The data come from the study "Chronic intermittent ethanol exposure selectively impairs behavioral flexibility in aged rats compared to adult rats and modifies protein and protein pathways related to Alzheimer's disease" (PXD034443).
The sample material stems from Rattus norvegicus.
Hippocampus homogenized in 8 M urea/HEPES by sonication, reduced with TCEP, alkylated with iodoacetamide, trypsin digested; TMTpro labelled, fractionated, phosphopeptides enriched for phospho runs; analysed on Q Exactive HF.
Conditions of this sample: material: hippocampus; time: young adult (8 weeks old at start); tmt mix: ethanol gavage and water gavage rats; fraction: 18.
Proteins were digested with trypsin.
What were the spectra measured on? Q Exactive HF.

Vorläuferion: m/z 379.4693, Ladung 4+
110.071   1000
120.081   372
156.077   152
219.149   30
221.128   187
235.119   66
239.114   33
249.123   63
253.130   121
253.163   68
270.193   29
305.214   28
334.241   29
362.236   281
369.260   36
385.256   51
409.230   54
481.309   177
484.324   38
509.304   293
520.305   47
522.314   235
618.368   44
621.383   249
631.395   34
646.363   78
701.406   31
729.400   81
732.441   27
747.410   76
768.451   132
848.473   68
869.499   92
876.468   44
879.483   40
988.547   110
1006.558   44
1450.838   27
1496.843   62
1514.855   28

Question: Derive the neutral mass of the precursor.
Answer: The expression (m/z − 1.00728) × 4 evaluates to 1513.848 Da.

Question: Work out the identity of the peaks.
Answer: 110.07 Imm-H; 120.08 Imm-F; 156.08 y1; 221.13 int(TF-CO); 235.12 y2-H2O; 239.11 int(HT); 249.12 int(TF); 253.13 y2; 270.19 int(LR); 305.21 tag ion; 334.24 a1; 362.24 b1; 369.26 int(VLR); 409.23 y3; 481.31 a2; 509.30 b2; 522.31 y4; 618.37 a3; 621.38 y5; 646.36 b3; 729.40 b4-H2O; 747.41 b4; 768.45 y6; 869.50 y7; 876.47 b5-H2O; 988.55 y8-H2O; 1006.56 y8; 1514.86 parent

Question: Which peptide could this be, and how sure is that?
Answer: (tmtpro)-GFHTFVLRPH (prob. 99%)

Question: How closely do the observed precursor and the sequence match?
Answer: Calc. m/z 379.4692, error +0.2 ppm.

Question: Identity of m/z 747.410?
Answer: That's b4 at m/z 747.410, in other words the first 4 residues (GFHT), charge 1+.

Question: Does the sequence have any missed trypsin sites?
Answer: It has none.

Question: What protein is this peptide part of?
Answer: AMP deaminase 2 (Ampd2, Q02356), residues 624 to 633.